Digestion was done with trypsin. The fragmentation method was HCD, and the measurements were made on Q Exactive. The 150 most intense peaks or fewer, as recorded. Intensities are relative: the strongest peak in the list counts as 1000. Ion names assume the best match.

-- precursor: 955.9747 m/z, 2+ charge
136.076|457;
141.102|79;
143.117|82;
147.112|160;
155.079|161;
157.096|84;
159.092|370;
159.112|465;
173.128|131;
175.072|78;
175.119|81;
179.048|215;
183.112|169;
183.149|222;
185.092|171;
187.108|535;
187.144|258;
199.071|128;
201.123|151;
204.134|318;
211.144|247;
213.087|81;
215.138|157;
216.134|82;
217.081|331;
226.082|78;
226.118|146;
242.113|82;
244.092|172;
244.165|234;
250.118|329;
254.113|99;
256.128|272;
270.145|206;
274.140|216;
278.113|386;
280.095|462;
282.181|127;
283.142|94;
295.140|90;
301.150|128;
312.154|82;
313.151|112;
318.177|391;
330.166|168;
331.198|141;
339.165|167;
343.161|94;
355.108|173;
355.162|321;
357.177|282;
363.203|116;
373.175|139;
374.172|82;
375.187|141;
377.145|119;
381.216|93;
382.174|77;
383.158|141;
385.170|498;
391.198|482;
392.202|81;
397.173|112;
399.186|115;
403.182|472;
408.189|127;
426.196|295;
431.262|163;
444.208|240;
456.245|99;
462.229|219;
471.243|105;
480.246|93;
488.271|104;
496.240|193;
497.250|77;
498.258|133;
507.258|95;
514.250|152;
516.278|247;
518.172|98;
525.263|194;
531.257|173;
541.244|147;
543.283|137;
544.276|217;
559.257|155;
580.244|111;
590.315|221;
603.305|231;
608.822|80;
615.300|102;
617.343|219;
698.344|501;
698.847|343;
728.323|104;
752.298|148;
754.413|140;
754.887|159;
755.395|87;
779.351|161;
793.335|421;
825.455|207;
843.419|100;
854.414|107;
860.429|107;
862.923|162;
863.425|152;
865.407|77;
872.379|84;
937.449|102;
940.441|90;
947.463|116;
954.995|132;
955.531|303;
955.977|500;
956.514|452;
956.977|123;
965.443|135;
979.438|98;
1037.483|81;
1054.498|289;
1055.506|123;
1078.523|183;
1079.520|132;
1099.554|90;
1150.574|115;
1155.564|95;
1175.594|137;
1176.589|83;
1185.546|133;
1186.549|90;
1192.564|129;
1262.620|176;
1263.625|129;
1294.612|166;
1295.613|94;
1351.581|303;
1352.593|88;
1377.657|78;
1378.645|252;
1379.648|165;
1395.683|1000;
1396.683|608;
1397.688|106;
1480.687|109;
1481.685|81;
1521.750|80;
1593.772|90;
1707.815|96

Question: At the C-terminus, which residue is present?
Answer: The residue is lysine (K).

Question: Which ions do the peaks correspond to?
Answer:
147.112	y1
159.092	W immonium
159.112	a2
187.108	b2
204.134	y2
256.128	b3-H2O
274.140	b3
301.150	y3-NH3
312.154	int(SEL-H2O)
318.177	y3
330.166	int(SEL)
375.187	a4
385.170	b4-H2O
403.182	b4
431.262	y4
498.258	b5-H2O
617.343	y5
698.344	y11^2
698.847	y11^2 iso1
754.887	y12^2
755.395	y12^2 iso1
779.351	int(PIMH[Carbamidomethyl]QD)
854.414	b14^2
860.429	y7
862.923	y14^2
863.425	y14^2 iso1
947.463	precursor-NH3^2
955.977	precursor^2
1037.483	y8-NH3
1054.498	y8
1055.506	y8 iso1
1185.546	y9
1186.549	y9 iso1
1294.612	b11
1295.613	b11 iso1
1378.645	y11-NH3
1379.648	y11-NH3 iso1
1395.683	y11
1396.683	y11 iso1
1397.688	y11 iso2
1480.687	b12
1481.685	b12 iso1
1593.772	b13
1707.815	b14

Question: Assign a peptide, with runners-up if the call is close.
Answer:
- SVSELPIMH[Carbamidomethyl]QDWLNGK	good, 85%